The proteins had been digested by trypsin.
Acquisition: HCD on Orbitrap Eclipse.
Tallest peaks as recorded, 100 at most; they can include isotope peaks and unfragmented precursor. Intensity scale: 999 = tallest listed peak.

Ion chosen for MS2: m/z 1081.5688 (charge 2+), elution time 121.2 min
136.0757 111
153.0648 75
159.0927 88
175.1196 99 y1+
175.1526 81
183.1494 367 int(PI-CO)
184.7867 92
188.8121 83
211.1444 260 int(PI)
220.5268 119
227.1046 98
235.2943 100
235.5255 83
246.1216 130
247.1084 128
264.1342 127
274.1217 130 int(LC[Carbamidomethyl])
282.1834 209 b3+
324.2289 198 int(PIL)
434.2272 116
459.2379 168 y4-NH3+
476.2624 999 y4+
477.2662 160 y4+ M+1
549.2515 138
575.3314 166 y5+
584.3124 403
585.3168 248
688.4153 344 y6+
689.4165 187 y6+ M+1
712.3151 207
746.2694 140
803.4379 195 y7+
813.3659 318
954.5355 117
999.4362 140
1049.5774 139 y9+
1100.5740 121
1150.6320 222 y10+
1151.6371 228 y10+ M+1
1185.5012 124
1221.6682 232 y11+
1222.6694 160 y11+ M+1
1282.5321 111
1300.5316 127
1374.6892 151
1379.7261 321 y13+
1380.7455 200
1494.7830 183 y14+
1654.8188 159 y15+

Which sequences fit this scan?
LAPILC[Carbamidomethyl]DGTATFVDLVPGFR (very high)

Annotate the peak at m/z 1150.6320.
Assignment for m/z 1150.6320: y10+, i.e. the last 10 residues (TFVDLVPGFR), charge 1+.